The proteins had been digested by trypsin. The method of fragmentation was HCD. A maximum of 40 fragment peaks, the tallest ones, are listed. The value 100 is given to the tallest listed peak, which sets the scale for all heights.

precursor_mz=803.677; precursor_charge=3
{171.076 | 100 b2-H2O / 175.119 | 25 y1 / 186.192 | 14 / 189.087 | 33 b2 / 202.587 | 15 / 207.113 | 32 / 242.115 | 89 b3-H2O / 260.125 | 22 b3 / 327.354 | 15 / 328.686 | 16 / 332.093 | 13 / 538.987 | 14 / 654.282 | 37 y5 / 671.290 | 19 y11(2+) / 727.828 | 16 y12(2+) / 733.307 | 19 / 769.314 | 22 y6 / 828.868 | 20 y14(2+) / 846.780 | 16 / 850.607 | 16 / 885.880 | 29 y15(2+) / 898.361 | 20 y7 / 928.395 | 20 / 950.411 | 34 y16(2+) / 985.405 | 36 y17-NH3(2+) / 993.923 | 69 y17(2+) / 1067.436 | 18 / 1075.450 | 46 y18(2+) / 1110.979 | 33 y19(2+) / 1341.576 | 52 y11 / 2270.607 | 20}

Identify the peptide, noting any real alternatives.
#1 STAYSENSDISNNKEDYNSDR (near certain, 99%)